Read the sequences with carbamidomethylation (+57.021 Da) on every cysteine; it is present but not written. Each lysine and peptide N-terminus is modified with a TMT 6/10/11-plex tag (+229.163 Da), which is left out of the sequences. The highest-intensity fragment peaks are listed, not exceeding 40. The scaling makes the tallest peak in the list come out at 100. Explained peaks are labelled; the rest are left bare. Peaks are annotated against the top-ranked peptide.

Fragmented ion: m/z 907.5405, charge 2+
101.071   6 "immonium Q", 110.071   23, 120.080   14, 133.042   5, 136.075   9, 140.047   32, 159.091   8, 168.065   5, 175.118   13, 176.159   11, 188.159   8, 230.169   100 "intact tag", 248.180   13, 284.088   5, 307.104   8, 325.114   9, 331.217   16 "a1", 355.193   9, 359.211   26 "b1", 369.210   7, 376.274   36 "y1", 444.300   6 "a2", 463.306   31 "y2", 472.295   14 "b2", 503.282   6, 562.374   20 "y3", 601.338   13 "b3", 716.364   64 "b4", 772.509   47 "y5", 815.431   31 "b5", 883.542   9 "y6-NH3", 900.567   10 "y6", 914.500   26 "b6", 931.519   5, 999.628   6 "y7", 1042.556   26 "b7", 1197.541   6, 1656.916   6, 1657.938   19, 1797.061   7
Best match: ELEDVVQPIVSK
How sure: very high, 99%
Molecular formula: C76[13C]8H142N16[15N]2O25 | Theoretical neutral mass: 1813.0603 Da | Bonds covered: 10 of 11 | From protein: Endoplasmic reticulum chaperone BIP (NEMVEDRAFT_v1g216823, A7SSL5) | Residues: 626-637 | Order not fixed by the main ion series: P8-I9

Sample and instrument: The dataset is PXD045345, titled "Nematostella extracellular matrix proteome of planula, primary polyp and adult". The sample was obtained from Nematostella vectensis. Cleavage enzyme: trypsin. Instrument | Q Exactive.